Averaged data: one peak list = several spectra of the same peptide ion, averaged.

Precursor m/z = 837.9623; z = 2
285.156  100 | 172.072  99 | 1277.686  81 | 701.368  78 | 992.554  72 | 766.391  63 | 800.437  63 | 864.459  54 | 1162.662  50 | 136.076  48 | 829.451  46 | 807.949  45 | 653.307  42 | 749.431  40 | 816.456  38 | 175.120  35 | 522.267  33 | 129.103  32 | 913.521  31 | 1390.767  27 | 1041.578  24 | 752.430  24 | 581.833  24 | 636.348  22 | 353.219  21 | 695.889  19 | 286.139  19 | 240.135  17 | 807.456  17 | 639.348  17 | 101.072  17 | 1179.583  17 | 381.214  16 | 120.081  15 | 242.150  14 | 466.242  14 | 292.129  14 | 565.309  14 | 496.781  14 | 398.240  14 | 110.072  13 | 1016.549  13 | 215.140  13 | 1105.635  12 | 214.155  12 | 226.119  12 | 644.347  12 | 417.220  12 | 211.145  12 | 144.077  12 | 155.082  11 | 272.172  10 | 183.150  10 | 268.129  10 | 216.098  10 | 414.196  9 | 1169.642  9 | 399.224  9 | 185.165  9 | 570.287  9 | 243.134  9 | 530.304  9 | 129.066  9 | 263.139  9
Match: (carb)-QLIDGIKDLAVQYR
How sure: firm
Modifications: carbamylation on the N-terminus; Calculated mass: 1673.9101 Da; Matched intensity: 55%; From protein: Adenylosuccinate lyase (purB, P0AB89); Location: 149-162; Organism: Escherichia coli; Residues the ladder does not order: Q12-Y13
Fragment annotation:
101.072,Imm-Q
136.076,Imm-Y
144.077,a1
172.072,b1
175.120,y1
268.129,b2-NH3
285.156,b2
286.139,internal IDG
292.129,internal QY
381.214,b3-NH3
398.240,b3
399.224,internal LIDG
466.242,y3
496.781,y8^2+
565.309,y4
570.287,b5
581.833,y10^2+
636.348,y5
639.348,y11^2+
695.889,y12^2+
749.431,y6
752.430,y13^2+
829.451,prec-NH3^2+
864.459,y7
992.554,y8
1105.635,y9
1162.662,y10
1277.686,y11
1390.767,y12

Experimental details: Species sampled: Escherichia coli. The method of fragmentation was HCD.